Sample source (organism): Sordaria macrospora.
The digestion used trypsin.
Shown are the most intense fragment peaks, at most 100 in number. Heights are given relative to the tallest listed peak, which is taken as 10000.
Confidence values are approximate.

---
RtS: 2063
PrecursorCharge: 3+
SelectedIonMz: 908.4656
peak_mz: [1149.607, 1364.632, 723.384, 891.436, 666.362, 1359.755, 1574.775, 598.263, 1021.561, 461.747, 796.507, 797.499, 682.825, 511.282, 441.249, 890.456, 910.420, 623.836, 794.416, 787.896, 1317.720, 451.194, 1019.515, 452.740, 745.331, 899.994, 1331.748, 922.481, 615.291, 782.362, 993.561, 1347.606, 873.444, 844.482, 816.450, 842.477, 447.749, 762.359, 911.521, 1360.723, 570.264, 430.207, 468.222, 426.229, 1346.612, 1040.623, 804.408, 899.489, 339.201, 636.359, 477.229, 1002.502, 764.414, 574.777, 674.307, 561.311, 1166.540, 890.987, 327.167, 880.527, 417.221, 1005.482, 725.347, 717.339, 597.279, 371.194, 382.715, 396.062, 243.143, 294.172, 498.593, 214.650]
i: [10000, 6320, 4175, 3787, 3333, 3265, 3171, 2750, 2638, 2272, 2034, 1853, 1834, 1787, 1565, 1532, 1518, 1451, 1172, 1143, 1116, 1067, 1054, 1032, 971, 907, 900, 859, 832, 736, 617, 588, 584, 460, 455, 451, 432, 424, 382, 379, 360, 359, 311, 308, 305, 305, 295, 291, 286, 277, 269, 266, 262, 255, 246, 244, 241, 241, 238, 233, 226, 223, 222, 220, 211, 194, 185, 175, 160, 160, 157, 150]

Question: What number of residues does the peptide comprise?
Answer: Its length is 25 residues.

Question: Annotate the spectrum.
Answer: 477.229 [y_4], 725.347 [y_6 +TF], 782.362 [y_7 +G], 910.420 [y_9 +GA], 1166.540 [y_11 +QQ], 1364.632 [y_13 +PT], 682.825 [y_13^2+], 1574.775 [y_15 +PL], 787.896 [y_15^2+], 294.172 [b_2 +HR], 636.359 [b_5 +QTI], 764.414 [b_6 +Q], 382.715 [b_6^2+], 426.229 [b_7^2+ +S], 922.481 [b_8 +A], 461.747 [b_8^2+], 1021.561 [b_9 +V], 511.282 [b_9^2+], 1149.607 [b_10 +Q], 623.836 [b_11^2+ +P], 1359.755 [b_12 +L], 243.143 [y_2-18], 574.777 [y_11-18^2+], 1346.612 [y_13-18], 1347.606 [y_13-17], 674.307 [y_13-17^2+], 417.221 [b_7-18^2+], 452.740 [b_8-18^2+], 993.561 [a_9], 1331.748 [a_12], 327.167 [PTQ internal], 339.201 [QPL internal]

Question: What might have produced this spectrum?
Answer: HRQTIQSAVQPLPTQQGAGTFSENK
Assignment confidence: 99%
Runners-up: nothing close

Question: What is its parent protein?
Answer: Linoleate diol synthase (SMACR_09193, A0A8S9A3N1), residues 66 to 90.